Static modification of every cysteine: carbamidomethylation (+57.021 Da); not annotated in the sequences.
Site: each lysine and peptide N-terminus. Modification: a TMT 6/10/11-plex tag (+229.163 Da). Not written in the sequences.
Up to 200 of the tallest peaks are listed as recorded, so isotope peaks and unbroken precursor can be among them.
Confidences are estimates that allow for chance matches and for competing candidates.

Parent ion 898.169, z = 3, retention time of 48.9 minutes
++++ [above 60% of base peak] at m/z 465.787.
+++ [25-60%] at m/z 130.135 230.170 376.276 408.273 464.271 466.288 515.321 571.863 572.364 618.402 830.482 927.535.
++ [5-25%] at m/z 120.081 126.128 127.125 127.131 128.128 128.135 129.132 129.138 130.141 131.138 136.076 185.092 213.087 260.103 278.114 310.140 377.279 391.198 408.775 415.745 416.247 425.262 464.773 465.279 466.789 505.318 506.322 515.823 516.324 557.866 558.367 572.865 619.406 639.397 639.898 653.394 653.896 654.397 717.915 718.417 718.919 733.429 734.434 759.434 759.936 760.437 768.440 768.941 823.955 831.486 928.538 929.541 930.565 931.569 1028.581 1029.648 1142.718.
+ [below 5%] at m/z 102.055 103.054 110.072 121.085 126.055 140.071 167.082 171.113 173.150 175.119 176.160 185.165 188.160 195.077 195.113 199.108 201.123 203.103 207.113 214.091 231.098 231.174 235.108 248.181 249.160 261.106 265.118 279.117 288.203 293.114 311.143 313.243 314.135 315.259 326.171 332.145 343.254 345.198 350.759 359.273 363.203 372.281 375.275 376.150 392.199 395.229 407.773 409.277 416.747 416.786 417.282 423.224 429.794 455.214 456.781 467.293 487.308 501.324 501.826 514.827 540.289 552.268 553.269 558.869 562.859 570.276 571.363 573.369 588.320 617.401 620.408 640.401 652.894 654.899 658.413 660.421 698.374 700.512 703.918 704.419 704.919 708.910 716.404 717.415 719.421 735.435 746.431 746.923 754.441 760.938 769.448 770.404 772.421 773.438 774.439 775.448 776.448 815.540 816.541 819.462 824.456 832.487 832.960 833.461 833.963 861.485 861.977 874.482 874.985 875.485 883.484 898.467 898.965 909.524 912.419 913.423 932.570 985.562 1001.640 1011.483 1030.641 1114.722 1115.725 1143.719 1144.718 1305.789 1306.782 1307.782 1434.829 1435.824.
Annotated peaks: y1 at 376.276, y2 at 505.318, y3 at 618.402, y4 at 733.429, y5 at 830.482, y5^2+ at 415.745, y6 at 927.535, y6^2+ at 464.271, y7 at 1028.581, b1 at 343.254, b2 at 700.512, b2^2+ at 350.759, b3 at 815.540, b3^2+ at 408.273, b4 at 930.565, b4^2+ at 465.787, b5^2+ at 515.321, b6 at 1142.718, b6^2+ at 571.863, b7 at 1305.789, b7^2+ at 653.394, b8 at 1434.829, b8^2+ at 717.915, b9^2+ at 768.440, b10^2+ at 832.960, b11^2+ at 883.484, y2-H2O at 487.308, y4-NH3 at 716.404, y6-H2O at 909.524, b4-H2O^2+ at 456.781, b6-H2O^2+ at 562.859, b8-H2O^2+ at 708.910, b9-H2O^2+ at 759.434, b10-H2O^2+ at 823.955, b11-H2O^2+ at 874.482, a1 at 315.259, a6 at 1114.722, TP-CO internal at 171.113, PD-CO internal at 185.092, PP internal at 195.113, TP internal at 199.108, ET-CO internal at 203.103, PD internal at 213.087, ET internal at 231.098, YE-CO internal at 265.118, YE internal at 293.114, PPD internal at 310.140, TET-H2O internal at 314.135, PDL internal at 326.171, TET internal at 332.145, PPDL internal at 423.224, PDLE internal at 455.214, PPDLE internal at 552.268, KDD internal at 588.320, immonium E at 102.055, immonium Y at 136.076, whole tag at 230.170, reporter ion at 126.128, reporter ion at 127.125, reporter ion at 127.131, reporter ion at 128.128, reporter ion at 128.135, reporter ion at 129.132, reporter ion at 129.138, reporter ion at 130.135, reporter ion at 130.141, reporter ion at 131.138, PD internal isotope at 214.091, whole tag isotope at 231.174, PPD internal isotope at 311.143, y1 isotope at 377.279, b3^2+ isotope at 408.775, b3^2+ 2nd isotope at 409.277, y5^2+ isotope at 416.247, y5^2+ 2nd isotope at 416.747, y6^2+ isotope at 464.773, y6^2+ 2nd isotope at 465.279, b4^2+ isotope at 466.288, b4^2+ 2nd isotope at 466.789, b4^2+ 3rd isotope at 467.293, y2 isotope at 506.322, b5^2+ isotope at 515.823, b5^2+ 2nd isotope at 516.324, PPDLE internal isotope at 553.269, b6^2+ isotope at 572.364, b6^2+ 2nd isotope at 572.865, b6^2+ 3rd isotope at 573.369, y3 isotope at 619.406, y3 2nd isotope at 620.408, b7^2+ isotope at 653.896, b7^2+ 2nd isotope at 654.397, b7^2+ 3rd isotope at 654.899, b8^2+ isotope at 718.417, b8^2+ 2nd isotope at 718.919, b8^2+ 3rd isotope at 719.421, y4 isotope at 734.434, y4 2nd isotope at 735.435, b9-H2O^2+ isotope at 759.936, b9-H2O^2+ 2nd isotope at 760.437, b9-H2O^2+ 3rd isotope at 760.938, b9^2+ isotope at 768.941, b9^2+ 2nd isotope at 769.448, b3 isotope at 816.541, b10-H2O^2+ isotope at 824.456, y5 isotope at 831.486, y5 2nd isotope at 832.487, b10^2+ isotope at 833.461, b10^2+ 2nd isotope at 833.963, b11-H2O^2+ isotope at 874.985, b11-H2O^2+ 2nd isotope at 875.485, y6 isotope at 928.538, y6 2nd isotope at 929.541, b4 isotope at 931.569, b4 2nd isotope at 932.570, a6 isotope at 1115.725, b6 isotope at 1143.719, b6 2nd isotope at 1144.718, b7 isotope at 1306.782, b7 2nd isotope at 1307.782, b8 isotope at 1435.824
Peptide candidates:
#1 LKDDVLYETETPPDLEK 99%
Molecular formula: C113[13C]12H201N22[15N]3O39 | Monoisotopic mass: 2691.4827 Da | Explained intensity: 83% | Cleavages seen: 16 of 16 | Protein match: Myomesin 2 (Myom2, Q14BI5) | Species: Mus musculus | Termini: one end was not made by the enzyme

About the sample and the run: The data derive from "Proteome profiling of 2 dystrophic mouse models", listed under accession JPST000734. The material is from Mus musculus. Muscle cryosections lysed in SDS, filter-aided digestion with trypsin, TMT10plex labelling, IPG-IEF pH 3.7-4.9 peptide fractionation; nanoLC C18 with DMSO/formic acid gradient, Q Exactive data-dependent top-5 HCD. Experimental condition: strain: C57BL/6 background; material: tibialis anterior muscle; health: mixed: healthy and Duchenne muscular dystrophy models; time: 80 weeks of age; multiplexed genotypes: wild type, mdx, mdx52 (3 mice each); fraction: IEF fraction 21. Peptides were generated by digestion with trypsin. Fragment spectra were generated by HCD and measured on Q Exactive.